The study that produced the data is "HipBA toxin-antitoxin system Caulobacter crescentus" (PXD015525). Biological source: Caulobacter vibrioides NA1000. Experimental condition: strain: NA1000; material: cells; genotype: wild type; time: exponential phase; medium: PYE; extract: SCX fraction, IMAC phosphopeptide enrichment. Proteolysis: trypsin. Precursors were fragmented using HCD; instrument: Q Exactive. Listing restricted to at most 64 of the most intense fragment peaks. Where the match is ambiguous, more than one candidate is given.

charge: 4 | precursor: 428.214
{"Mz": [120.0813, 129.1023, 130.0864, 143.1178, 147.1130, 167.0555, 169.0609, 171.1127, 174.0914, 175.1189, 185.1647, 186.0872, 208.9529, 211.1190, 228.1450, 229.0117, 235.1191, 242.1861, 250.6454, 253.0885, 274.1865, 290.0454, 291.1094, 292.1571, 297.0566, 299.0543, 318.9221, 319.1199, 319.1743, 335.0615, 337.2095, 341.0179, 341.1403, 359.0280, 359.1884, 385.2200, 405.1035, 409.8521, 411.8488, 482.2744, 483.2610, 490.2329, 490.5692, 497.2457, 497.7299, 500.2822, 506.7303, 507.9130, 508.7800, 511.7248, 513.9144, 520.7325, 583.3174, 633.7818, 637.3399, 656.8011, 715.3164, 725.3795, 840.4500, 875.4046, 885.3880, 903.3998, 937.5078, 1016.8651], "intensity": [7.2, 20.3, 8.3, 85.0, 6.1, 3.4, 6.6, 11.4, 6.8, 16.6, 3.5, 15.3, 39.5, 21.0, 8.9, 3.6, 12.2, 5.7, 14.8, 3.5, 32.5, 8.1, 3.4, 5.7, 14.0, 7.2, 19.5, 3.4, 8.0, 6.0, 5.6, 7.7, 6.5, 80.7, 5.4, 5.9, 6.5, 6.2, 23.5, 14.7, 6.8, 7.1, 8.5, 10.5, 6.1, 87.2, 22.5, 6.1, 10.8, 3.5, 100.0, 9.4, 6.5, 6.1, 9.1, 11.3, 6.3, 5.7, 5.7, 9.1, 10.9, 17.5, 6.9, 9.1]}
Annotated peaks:
y1 +R 175.1189
y2 +V 274.1865
y4 +PE 500.2822
y4 2+ 250.6454
y5 +H 637.3399
y5 2+ 319.1743
y11 2+ 656.8011
y12 3+ +R 490.2329
y13 3+ +A 513.9144
b2 +GL 171.1127
y3-H2O 385.2200
y4-H2O 482.2744
y4-NH3 483.2610
a2 143.1178
int AR 228.1450
int HP 235.1191
y12 3+ isotope 490.5692
Possible peptides:
  GLARPGDW[+31.9898]TSHPEVR [80%]
Precursor neutral mass: 1708.827 Da